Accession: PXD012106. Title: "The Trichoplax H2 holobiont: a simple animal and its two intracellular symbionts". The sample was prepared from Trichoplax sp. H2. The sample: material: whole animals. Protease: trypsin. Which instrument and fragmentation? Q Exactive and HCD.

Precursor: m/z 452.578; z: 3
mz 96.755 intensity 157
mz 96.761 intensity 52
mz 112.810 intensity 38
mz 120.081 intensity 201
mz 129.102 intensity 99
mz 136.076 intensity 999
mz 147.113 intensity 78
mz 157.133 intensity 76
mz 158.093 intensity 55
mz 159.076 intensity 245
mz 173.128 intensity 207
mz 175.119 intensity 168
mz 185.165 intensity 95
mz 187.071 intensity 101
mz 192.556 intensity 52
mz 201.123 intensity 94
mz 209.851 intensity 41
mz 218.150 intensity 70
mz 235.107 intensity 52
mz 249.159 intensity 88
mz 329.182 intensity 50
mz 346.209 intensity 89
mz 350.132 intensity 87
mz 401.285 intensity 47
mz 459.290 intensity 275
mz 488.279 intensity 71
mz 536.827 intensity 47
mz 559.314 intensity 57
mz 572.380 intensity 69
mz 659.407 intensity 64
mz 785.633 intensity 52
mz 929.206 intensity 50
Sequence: DAYLAYSLLQAK
Estimated probability: 99%
Mods: none
Elemental formula: C63H98N14O19
Explained intensity: 60%
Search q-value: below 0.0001
Protein: TraB domain-containing protein (TRIADDRAFT_56378, B3RXY9)
Residues: 75-86
Measured neutral mass: 1354.712 Da
Residues whose order the peaks leave open: D1-A2, L4-Y6
Fragment matches: 136.076 is immonium Y; 459.290 is y4; 159.076 is a2; 187.071 is b2; 129.102 is y1-H2O; 201.123 is y2-NH3; 346.209 is y3; 350.132 is b3; 147.113 is y1; 218.150 is y2; 572.380 is y5; 659.407 is y6; 235.107 is int AY; 329.182 is y3-NH3